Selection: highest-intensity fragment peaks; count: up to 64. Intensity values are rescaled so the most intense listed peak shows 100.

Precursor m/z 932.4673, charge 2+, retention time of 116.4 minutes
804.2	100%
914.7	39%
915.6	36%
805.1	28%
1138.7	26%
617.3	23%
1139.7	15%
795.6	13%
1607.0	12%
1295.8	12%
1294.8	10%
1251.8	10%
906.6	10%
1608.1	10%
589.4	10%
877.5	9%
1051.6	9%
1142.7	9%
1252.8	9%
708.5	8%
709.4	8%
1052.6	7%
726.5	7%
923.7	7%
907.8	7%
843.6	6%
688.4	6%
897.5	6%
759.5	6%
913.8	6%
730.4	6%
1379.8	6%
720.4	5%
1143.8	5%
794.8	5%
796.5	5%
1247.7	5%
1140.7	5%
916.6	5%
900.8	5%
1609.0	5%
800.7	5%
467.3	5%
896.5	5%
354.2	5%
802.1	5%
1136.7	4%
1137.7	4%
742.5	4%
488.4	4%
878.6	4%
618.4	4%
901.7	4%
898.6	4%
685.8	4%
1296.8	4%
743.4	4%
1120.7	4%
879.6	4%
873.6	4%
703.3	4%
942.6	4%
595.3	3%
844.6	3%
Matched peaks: 354.2 [b3-H2O], 467.3 [b4-H2O], 595.3 [b5-H2O], 617.3 [y5], 618.4 [y5 M+1], 708.5 [b6-H2O], 726.5 [b6], 730.4 [y6], 795.6 [b7-H2O], 877.5 [y7], 878.6 [y7 M+1], 923.7 [prec-H2O²⁺], 1051.6 [y8], 1052.6 [y8 M+1], 1120.7 [y9-H2O], 1138.7 [y9], 1139.7 [y9 M+1], 1247.7 [b10], 1251.8 [y10], 1252.8 [y10 M+1], 1379.8 [y11]
Sequences that fit:
1. ENQLQLSC[Propionamide]FINQEVK	0.75
2. something else	0.25

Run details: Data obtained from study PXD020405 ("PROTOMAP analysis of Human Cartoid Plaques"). Sampled organism(s): Homo sapiens. Sample details: material: carotid atherosclerotic plaque tissue; clinical group: carotid atherosclerosis; method: SDS-PAGE in-gel tryptic digest, label-free LC-MS/MS; fraction: gel band 9. The digesting enzyme was trypsin. The data were collected using CID fragmentation. Low-resolution MS/MS; allow 0.5 m/z on fragment masses.